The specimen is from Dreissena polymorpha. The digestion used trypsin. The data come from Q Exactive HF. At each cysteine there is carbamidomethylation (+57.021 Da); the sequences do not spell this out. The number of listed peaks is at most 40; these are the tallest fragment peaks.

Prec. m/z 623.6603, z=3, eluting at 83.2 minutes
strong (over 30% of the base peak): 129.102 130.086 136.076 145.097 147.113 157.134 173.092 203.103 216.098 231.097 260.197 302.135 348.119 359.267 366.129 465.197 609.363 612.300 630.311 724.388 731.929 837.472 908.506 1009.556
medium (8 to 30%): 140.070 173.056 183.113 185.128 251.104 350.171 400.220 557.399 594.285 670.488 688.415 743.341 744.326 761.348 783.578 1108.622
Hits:
#1 TEALNTMVTALDSYVIK, probability 99%
Modifications: none | Elemental formula: C82H137N19O28S | Matched intensity: 87% | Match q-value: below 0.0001 | Stretches of unproven order: T1-E2, L4-T6, S13-Y14
Annotation: y1-H2O at 129.102, y1-NH3 at 130.086, immonium Y at 136.076, internal TA-CO at 145.097, y1 at 147.113, internal AL-CO at 157.134, internal TA at 173.092, internal AL at 185.128, a2 at 203.103, internal NT at 216.098, b2 at 231.097, internal SY at 251.104, y2 at 260.197, b3 at 302.135, internal DSY-H2O at 348.119, internal SYV at 350.171, y3 at 359.267, internal DSY at 366.129, internal ALNT at 400.220, internal DSYV at 465.197, y5 at 609.363, b6-H2O at 612.300, b6 at 630.311, y6 at 724.388, b7-H2O at 743.341, b7-NH3 at 744.326, b7 at 761.348, y7 at 837.472, y8 at 908.506, y9 at 1009.556, y10 at 1108.622